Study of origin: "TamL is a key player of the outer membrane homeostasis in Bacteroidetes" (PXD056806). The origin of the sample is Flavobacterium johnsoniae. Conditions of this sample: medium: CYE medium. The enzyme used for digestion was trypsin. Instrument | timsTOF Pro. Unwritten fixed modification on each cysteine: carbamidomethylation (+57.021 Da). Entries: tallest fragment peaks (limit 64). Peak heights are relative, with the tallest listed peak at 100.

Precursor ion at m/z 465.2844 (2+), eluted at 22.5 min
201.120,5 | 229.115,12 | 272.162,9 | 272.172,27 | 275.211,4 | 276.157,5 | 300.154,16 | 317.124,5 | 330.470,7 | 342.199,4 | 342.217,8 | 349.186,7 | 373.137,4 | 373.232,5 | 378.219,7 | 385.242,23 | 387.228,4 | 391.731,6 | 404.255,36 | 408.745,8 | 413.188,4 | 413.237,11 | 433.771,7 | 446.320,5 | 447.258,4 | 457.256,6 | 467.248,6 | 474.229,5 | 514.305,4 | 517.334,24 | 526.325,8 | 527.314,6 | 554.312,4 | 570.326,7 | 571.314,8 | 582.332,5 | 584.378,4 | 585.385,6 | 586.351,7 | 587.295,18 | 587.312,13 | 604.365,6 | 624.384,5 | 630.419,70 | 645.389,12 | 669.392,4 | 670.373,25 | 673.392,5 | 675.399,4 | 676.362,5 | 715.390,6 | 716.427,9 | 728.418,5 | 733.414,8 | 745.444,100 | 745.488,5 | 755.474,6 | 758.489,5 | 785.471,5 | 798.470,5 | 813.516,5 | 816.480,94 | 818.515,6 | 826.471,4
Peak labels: 276.157 is y2 +EK; 404.255 is y3 +K; 517.334 is y4 +I; 630.419 is y5 +I; 745.444 is y6 +D; 373.232 is y6++; 816.480 is y7 +A; 408.745 is y7++; 300.154 is b3 +IAD; 413.237 is b4 +I; 526.325 is b5 +I; 387.228 is y3-NH3; 728.418 is y6-NH3; 798.470 is y7-H2O; 272.162 is a3; 385.242 is a4
Candidate: IADIIKEK - 0.99
Molecular formula: C42H76N10O13
Theoretical neutral mass: 928.5593 Da
Precursor mass error: -5.5 ppm
Backbone bonds with an ion: 6 of 7
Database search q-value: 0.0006